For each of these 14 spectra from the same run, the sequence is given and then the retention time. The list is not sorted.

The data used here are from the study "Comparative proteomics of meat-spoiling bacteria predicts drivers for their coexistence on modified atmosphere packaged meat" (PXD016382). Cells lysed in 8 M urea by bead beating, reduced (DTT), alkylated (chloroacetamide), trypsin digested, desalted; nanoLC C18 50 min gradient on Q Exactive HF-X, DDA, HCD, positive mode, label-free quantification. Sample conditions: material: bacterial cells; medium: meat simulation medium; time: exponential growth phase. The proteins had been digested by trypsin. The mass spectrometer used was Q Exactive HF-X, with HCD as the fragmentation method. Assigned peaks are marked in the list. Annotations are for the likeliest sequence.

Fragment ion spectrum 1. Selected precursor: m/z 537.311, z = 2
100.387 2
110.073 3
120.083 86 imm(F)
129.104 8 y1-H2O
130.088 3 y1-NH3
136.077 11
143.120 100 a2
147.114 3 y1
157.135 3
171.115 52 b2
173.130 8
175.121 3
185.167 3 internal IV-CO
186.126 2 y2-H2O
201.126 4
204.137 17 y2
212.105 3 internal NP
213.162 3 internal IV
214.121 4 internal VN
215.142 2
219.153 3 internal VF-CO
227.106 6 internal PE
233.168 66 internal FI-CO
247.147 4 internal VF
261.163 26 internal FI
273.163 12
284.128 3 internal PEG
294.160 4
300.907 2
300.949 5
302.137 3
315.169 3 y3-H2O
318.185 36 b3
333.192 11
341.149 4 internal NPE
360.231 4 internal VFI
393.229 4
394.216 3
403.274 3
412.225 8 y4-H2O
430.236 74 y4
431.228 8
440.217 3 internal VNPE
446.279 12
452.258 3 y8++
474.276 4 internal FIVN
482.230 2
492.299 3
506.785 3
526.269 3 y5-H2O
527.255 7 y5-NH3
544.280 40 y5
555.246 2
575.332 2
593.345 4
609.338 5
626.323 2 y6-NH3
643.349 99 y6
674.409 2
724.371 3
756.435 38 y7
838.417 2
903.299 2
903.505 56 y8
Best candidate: AVFIVNPEGK, probability 0.99
Eluted at 45.5 min

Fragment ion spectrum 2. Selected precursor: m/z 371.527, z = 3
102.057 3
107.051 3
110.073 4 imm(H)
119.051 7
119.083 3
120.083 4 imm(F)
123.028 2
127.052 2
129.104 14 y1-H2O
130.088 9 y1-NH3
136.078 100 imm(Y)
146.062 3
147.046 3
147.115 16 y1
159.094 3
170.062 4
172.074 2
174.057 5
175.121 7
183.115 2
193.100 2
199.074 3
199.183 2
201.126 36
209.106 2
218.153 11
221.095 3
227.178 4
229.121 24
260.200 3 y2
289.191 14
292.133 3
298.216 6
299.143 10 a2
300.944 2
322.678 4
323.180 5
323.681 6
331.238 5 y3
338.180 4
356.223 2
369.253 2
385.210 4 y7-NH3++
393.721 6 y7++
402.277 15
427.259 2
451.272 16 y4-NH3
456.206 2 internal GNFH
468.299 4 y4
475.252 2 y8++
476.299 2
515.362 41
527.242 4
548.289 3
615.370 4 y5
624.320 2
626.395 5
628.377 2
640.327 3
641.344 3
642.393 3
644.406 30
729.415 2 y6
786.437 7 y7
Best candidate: YYGNFHALK, probability 0.99
Eluted at 36.5 min

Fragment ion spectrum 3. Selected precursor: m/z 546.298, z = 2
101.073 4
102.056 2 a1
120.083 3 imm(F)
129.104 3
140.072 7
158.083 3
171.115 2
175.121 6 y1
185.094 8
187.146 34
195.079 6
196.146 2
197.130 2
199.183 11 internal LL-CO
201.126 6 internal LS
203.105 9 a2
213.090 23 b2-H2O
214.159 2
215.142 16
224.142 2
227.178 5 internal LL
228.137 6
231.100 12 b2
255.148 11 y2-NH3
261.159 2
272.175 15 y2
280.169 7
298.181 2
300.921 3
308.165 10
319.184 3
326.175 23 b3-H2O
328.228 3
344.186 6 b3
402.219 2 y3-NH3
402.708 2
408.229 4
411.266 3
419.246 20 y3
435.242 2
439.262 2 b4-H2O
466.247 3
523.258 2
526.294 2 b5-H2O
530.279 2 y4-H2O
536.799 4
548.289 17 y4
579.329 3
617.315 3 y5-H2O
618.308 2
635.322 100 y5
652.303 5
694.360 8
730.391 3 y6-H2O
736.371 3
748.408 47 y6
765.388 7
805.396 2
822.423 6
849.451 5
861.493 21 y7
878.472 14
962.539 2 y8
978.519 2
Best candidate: ETLLSEFPR, probability 0.99
Further peaks fit a co-eluting peptide: TLLIEDFNK, charge 2, m/z 546.81; its peaks: 215.14 is b2, 261.16 is y2, 328.23 is b3, 408.23 is y3, 523.26 is y4, 652.30 is y5, 765.39 is y6, 878.47 is y7
Eluted at 51.4 min

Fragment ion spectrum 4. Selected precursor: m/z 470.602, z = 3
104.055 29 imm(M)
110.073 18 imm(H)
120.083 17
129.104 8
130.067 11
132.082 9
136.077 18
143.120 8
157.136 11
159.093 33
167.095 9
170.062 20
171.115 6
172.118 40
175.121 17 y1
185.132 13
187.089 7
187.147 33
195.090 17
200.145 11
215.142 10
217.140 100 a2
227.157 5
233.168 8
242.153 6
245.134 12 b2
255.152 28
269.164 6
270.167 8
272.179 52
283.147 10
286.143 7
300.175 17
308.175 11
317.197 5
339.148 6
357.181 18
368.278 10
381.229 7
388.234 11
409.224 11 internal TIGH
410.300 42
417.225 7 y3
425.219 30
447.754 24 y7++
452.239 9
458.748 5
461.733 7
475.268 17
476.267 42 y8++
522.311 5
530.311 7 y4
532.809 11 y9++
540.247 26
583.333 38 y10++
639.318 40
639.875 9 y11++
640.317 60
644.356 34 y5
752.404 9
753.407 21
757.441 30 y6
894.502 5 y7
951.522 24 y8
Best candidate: MITIGHINLQNR, probability 0.99
Further peaks fit a co-eluting peptide: GIHSFYNLSAAAR, charge 3, m/z 469.58; its peaks: 171.12 is b2, 308.18 is b3, 317.20 is y3, 388.23 is y4, 475.27 is y5
Eluted at 46.2 min

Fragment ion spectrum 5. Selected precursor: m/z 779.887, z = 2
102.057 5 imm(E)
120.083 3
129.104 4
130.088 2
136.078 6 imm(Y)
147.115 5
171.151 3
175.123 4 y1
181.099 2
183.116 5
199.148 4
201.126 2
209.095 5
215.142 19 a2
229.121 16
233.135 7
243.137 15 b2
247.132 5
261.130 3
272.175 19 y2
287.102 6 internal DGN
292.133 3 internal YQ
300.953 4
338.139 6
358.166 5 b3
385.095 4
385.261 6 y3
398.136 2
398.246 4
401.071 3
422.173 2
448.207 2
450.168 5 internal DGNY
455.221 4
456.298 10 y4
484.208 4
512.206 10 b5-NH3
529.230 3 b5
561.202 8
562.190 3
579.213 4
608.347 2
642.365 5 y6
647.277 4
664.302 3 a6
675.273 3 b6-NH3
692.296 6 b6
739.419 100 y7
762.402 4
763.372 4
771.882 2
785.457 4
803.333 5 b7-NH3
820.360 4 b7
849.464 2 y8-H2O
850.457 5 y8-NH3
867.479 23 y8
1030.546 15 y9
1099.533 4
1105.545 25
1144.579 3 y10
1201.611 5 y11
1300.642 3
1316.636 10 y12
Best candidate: IEDGNYQPGEALPR, probability 0.99
Eluted at 39.7 min

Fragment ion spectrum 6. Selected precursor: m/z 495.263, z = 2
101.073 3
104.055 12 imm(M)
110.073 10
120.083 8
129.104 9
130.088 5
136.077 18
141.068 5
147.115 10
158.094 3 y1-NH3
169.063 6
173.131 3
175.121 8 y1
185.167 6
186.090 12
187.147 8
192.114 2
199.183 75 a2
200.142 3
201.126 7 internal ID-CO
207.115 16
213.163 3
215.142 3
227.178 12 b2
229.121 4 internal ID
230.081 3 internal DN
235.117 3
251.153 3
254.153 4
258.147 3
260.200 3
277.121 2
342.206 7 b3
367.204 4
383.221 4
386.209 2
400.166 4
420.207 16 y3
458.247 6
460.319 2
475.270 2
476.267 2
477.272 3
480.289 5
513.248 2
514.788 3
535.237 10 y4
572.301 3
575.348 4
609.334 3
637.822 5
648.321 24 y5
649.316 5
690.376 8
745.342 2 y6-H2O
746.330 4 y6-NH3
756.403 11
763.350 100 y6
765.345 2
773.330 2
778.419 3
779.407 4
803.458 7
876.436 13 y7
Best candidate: LIDLDNMR, probability 0.99
Further peaks fit a co-eluting peptide: AYFEIGYK, charge 2, m/z 495.76; its peaks: 147.12 is y1, 367.20 is y3, 480.29 is y4, 609.33 is y5, 756.40 is y6
Eluted at 46.7 min

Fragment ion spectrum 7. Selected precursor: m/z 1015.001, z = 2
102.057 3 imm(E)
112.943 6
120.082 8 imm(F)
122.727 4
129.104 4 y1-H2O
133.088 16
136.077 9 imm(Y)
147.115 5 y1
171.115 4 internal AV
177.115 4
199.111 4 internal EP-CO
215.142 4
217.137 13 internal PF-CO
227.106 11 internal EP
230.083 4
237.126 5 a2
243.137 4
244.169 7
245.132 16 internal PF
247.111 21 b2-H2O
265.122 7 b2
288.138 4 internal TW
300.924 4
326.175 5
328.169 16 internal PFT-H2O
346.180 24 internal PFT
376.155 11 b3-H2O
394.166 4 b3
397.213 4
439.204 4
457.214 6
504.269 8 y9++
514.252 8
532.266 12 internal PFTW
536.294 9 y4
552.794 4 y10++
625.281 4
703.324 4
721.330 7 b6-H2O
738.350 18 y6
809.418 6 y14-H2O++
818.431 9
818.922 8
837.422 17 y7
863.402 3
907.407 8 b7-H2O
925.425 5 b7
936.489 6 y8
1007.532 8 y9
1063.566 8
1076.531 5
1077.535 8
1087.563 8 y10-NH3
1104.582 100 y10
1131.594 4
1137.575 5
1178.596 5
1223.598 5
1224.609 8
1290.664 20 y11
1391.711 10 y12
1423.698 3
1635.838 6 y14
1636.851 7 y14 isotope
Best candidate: YTEPFTWPAVVSDNFQK, probability 0.99
Eluted at 59.6 min

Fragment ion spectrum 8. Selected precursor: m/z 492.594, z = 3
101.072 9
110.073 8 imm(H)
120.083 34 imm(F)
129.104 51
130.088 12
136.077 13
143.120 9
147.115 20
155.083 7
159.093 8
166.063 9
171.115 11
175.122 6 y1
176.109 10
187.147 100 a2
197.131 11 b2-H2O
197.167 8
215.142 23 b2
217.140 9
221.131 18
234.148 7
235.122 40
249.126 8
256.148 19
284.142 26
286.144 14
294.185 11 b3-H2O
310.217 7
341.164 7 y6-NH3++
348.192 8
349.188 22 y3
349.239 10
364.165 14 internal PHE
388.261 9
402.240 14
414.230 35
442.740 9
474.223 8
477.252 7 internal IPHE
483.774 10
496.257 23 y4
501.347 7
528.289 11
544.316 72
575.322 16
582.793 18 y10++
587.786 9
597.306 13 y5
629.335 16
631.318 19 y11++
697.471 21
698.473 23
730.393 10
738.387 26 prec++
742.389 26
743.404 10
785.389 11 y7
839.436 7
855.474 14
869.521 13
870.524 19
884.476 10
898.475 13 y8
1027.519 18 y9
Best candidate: TIPHEISTTFSSR, probability 0.99
Further peaks fit a co-eluting peptide: IGDPVIIQK, charge 2, m/z 491.81; its peaks: 147.12 is y1, 171.12 is b2, 286.14 is b3, 388.26 is y3, 501.35 is y4, 697.47 is y6, 869.52 is y8
Eluted at 40.9 min

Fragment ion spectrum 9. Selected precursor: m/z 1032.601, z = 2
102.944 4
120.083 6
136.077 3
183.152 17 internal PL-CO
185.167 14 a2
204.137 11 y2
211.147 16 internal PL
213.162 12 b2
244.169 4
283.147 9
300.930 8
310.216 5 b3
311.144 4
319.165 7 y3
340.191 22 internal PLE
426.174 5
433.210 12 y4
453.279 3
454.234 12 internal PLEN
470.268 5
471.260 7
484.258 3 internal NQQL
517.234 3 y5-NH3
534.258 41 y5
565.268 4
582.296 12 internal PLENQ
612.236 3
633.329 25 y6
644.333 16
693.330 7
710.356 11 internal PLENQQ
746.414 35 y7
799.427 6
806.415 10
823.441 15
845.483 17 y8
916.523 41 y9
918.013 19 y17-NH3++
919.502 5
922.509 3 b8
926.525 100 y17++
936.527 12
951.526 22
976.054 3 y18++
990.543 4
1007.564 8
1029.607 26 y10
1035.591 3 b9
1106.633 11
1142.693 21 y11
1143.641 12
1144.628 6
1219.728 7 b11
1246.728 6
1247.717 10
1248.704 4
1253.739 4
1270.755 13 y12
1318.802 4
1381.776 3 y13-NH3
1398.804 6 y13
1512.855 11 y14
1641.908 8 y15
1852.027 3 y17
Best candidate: LVPLENQQLIAVLVTNDGK, probability 0.99
Eluted at 61.6 min

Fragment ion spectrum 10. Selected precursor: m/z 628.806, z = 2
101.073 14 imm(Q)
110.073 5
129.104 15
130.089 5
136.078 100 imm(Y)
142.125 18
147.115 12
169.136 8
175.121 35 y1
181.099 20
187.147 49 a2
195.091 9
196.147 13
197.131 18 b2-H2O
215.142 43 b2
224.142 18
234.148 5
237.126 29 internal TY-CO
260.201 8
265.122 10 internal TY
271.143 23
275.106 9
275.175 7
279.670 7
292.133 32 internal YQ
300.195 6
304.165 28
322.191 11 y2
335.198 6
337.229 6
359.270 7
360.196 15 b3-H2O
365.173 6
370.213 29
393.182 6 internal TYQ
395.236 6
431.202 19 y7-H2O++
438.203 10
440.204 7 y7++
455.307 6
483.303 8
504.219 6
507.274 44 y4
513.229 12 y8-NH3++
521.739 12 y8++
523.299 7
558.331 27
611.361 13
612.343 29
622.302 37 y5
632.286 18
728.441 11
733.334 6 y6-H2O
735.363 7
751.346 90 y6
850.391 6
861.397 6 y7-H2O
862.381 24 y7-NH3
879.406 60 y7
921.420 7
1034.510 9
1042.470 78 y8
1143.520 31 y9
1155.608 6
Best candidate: ITYQEDGQFR, probability 0.99
Eluted at 36.1 min

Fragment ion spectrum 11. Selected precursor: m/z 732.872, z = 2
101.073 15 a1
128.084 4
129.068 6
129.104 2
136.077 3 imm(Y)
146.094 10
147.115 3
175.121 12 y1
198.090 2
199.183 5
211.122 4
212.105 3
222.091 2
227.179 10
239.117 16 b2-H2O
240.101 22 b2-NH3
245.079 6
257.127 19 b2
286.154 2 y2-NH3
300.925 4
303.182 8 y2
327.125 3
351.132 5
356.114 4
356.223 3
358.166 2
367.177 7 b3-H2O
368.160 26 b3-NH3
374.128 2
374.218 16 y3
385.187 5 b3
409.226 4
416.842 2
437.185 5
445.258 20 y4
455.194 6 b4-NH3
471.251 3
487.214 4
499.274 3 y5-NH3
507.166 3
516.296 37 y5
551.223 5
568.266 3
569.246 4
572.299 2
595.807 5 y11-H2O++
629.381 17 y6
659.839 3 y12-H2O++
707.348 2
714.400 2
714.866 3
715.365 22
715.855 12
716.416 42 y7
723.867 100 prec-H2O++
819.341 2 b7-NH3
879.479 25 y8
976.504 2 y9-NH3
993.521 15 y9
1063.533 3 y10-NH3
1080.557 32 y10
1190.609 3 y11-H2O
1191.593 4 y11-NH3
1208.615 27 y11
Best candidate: QQQSNYSIAAAQR, probability 0.99
Eluted at 31.8 min

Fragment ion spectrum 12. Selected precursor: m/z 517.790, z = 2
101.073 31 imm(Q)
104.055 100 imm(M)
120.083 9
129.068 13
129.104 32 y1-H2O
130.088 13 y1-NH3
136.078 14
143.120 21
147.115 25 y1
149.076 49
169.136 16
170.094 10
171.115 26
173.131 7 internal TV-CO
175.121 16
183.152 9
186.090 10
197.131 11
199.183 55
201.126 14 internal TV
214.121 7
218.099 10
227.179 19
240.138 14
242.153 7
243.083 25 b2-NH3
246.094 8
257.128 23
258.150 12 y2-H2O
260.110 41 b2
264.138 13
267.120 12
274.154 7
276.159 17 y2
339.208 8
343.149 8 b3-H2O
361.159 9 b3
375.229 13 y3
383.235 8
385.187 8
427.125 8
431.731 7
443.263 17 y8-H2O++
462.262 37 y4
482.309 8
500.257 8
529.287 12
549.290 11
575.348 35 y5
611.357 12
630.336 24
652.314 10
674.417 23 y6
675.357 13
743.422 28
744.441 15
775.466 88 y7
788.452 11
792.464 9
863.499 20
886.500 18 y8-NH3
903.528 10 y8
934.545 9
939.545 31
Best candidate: MQTVISVEK, probability 0.99
Eluted at 39.3 min

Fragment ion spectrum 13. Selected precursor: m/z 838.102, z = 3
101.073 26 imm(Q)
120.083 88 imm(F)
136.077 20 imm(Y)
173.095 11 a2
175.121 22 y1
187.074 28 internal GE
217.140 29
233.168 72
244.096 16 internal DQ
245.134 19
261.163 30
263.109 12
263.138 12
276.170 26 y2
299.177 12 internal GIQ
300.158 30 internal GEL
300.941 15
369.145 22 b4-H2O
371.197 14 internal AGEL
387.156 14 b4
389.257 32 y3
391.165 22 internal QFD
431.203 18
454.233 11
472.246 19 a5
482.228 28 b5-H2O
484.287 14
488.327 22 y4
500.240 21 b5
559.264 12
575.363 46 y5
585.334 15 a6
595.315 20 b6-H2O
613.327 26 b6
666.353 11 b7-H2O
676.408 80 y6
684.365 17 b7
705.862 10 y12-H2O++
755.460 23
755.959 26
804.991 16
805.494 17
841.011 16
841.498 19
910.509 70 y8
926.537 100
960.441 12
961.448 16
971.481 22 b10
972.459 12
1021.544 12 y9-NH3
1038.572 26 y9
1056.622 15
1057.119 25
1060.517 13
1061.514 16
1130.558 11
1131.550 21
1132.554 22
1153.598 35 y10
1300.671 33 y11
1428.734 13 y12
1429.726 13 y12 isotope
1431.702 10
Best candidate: EAGELLATEGIQFDQAYTSVLTR, probability 0.99
Eluted at 61.1 min

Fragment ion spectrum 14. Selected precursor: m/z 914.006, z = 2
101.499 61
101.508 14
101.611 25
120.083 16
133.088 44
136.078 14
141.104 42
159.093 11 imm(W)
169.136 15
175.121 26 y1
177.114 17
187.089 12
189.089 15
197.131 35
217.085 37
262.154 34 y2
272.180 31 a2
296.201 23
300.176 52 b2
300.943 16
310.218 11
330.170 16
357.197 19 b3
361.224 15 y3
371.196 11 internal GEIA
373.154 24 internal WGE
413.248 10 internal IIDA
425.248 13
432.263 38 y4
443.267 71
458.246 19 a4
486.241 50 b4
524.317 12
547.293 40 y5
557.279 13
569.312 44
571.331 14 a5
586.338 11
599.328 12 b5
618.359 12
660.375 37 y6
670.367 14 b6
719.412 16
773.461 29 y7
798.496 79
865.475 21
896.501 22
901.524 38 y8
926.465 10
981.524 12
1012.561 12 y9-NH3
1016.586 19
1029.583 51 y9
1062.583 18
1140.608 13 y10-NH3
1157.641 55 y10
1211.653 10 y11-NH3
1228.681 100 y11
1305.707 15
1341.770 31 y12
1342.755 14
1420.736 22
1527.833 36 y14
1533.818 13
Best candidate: LWGEIAQQQIIDAVSR, probability 0.99
Eluted at 58.5 min